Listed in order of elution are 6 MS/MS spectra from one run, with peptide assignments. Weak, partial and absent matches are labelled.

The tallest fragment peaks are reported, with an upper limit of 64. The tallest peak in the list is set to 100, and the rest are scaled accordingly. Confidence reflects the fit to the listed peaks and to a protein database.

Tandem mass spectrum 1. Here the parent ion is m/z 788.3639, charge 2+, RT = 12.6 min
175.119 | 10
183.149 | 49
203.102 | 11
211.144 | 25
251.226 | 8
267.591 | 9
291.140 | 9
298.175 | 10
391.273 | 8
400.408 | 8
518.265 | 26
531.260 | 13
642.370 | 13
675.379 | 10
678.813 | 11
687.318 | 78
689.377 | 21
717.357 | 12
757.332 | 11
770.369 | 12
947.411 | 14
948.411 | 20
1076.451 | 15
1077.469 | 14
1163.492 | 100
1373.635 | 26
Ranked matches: {"TTPISQ(deam)DDAQGQASR": 0.98}
Molecular formula: C62H102N20O28 | Intensity explained: 71%
Fragment annotation: y1 175.119, int. PI-CO 183.149, b2 203.102, int. PI 211.144, int. PIS 298.175, y5 518.265, y13-NH3^2 678.813, y13^2 687.318, y7 717.357, y9 947.411, y10 1076.451, y11 1163.492, y13 1373.635

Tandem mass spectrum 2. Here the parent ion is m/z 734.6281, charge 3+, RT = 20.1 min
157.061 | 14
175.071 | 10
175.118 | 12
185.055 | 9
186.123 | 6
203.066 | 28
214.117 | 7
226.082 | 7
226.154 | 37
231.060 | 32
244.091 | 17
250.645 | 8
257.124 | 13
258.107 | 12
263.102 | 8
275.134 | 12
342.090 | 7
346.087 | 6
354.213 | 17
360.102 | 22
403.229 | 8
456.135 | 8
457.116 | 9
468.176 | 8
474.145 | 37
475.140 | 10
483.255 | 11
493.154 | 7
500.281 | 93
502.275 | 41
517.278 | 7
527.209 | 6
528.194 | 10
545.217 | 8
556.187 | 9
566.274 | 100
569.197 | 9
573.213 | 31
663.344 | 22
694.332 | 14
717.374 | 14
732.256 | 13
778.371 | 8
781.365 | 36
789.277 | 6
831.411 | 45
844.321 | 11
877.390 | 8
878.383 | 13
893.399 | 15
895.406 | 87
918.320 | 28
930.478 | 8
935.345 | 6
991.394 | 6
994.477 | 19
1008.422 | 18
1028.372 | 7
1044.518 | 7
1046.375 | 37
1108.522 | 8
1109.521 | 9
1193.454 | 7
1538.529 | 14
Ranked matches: {"SDGGDHYGEQFDDDYPKQQ picked at isotope +1": 0.99}
Molecular formula: C93H125N25O38 | Intensity explained: 37%
Fragment annotation: a2 175.071, b2-H2O 185.055, b2 203.066, y4^2 250.645, y2-H2O 257.124, y2-NH3 258.107, y2 275.134, int. DDD 346.087, int. PKQ 354.213, y3 403.229, y4-NH3 483.255, int. FDDD 493.154, y4 500.281, int. YPKQ 517.278, b6 569.197, y5 663.344, b7 732.256, y6 778.371, b8 789.277, y7 893.399, b9 918.320, y8-NH3 991.394, y8 1008.422, b10-H2O 1028.372, b10 1046.375, b11 1193.454, b14 1538.529

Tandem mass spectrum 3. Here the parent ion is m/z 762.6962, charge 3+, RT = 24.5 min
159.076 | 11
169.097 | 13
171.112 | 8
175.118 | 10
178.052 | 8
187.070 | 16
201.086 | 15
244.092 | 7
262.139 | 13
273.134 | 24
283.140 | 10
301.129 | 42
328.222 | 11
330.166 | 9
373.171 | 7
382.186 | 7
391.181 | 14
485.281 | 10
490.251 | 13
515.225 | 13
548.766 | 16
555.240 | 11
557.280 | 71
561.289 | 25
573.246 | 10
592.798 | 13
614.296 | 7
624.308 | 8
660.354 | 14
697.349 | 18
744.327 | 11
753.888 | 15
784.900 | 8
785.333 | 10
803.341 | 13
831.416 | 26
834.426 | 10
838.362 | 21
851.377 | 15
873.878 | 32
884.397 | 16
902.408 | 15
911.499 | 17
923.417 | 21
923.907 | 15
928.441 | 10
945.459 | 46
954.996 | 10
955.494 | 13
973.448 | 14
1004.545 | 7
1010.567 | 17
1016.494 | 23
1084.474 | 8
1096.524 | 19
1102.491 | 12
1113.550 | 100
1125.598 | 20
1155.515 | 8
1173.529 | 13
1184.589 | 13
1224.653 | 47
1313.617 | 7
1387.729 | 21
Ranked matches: {"(cam)-EGETVTEVAEAPANGNVAVEDK": 0.60, "E(cam)GETVTEVAEAPANGNVAVEDK": 0.20, "EGE(cam)TVTEVAEAPANGNVAVEDK": 0.05}
These differ only in where the modification sits.
Fragment annotation (first sequence): a1 159.076, int. AP 169.097, int. VA 171.112, b1 187.070, int. AE 201.086, b2 244.092, y2 262.139, int. PAN 283.140, int. ETV 330.166, y3-H2O 373.171, y3 391.181, y4 490.251, y11-NH3^2 548.766, b5-H2O 555.240, y11^2 557.280, y5 561.289, b5 573.246, y12^2 592.798, y6 660.354, b7-H2O 785.333, b7 803.341, y8 831.416, b8-H2O 884.397, b8 902.408, y9-NH3 928.441, y9 945.459, b9 973.448, y10 1016.494, b10-H2O 1084.474, y11-NH3 1096.524, b10 1102.491, y11 1113.550, b11-H2O 1155.515, b11 1173.529, y12 1184.589, y13 1313.617

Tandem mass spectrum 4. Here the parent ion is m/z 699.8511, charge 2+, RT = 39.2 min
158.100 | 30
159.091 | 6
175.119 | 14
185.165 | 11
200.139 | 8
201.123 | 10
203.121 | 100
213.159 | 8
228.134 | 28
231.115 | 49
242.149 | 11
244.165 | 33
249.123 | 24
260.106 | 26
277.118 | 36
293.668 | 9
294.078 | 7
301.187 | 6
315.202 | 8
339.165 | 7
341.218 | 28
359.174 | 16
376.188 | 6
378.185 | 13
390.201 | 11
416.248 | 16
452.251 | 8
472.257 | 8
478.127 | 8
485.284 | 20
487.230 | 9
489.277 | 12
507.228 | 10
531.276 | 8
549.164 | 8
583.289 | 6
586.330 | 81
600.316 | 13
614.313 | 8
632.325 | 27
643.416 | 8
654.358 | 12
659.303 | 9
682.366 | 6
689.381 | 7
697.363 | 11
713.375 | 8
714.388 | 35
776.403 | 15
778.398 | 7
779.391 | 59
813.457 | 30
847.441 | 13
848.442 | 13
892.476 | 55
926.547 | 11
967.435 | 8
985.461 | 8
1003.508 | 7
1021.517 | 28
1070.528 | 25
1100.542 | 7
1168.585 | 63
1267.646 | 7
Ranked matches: {"MVFELFTDTAPK": 0.75}
Fragment annotation: a2 203.121, b2 231.115, y2 244.165, int. FT 249.123, int. FE 277.118, y3 315.202, int. VFE 376.188, b3 378.185, y7^2 390.201, y4 416.248, b4 507.228, y5 531.276, y6-H2O 614.313, y6 632.325, y7 779.391, y8 892.476, y9-H2O 1003.508, y9 1021.517, y10 1168.585, y11 1267.646

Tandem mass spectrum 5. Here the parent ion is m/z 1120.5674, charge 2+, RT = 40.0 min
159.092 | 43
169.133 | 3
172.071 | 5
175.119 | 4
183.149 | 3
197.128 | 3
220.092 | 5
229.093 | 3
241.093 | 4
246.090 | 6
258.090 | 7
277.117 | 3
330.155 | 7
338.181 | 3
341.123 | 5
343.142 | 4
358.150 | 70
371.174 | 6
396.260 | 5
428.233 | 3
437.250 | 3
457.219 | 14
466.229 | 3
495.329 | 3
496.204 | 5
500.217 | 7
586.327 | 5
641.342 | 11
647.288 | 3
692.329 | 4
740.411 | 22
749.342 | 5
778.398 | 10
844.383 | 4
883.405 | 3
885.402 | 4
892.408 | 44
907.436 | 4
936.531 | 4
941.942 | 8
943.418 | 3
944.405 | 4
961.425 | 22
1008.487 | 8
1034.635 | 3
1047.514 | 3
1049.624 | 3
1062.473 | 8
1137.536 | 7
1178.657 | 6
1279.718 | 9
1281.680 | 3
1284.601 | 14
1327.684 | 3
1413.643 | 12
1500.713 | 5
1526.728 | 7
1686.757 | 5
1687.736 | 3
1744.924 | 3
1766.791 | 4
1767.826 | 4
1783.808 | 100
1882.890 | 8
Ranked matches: {"MNPIGKVPVLETPDGPVFESN": 0.99}
Molecular formula: C100H158N24O32S | Intensity explained: 22% | Cleavage: one end was not made by the enzyme
Fragment annotation: y2 220.092, b2 246.090, b3 343.142, int. PIGK 396.260, int. PDGPV 466.229, int. PIGKV 495.329, y4 496.204, b6 641.342, y6 692.329, b7 740.411, y7 749.342, b9 936.531, y9-H2O 943.418, y9-NH3 944.405, y9 961.425, b10 1049.624, y10 1062.473, b11 1178.657, y14 1500.713, b17 1744.924

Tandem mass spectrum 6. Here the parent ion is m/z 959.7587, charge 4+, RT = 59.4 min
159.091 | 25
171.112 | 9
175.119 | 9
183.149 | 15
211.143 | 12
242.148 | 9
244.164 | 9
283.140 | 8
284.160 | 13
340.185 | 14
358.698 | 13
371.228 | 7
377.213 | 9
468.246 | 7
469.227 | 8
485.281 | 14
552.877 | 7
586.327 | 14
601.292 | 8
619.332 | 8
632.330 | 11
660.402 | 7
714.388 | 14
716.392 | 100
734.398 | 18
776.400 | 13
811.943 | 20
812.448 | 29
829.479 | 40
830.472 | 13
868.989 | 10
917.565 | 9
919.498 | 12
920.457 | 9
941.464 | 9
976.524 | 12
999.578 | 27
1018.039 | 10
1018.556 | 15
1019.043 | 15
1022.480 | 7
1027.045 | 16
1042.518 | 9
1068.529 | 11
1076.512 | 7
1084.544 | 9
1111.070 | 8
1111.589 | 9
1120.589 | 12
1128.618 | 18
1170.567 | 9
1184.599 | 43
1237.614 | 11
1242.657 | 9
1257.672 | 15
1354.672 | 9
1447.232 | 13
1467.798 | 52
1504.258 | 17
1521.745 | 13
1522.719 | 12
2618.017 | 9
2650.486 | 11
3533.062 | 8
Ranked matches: {"RIVGLHQITSITSTDITDTWEPLEEGLLPLETTR picked at isotope +1": 0.90}
Molecular formula: C169H276N44O57 | Intensity explained: 60%
Fragment annotation: imm W 159.091, int. GL 171.112, y1 175.119, int. PL-CO 183.149, int. PL 211.143, int. QI 242.148, int. EPL 340.185, y6^2 358.698, y3 377.213, int. EPLE 469.227, y5 619.332, y6 716.392, y13^2 734.398, b15^2 811.943, y7-NH3 812.448, y7 829.479, b8 917.565, b18^2 976.524, y9 999.578, b19-H2O^2 1018.039, b19^2 1027.045, b20-H2O^2 1111.070, y10-NH3 1111.589, y10 1128.618, b21^2 1184.599, y11 1257.672, b26^2 1447.232, y13 1467.798

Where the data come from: The sample was sourced from Nicotiana benthamiana. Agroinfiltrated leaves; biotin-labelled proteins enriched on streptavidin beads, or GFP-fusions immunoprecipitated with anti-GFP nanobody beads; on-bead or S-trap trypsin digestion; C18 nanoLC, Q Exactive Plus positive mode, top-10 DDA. Proteins were cut into peptides with trypsin. Spectra were acquired by HCD fragmentation.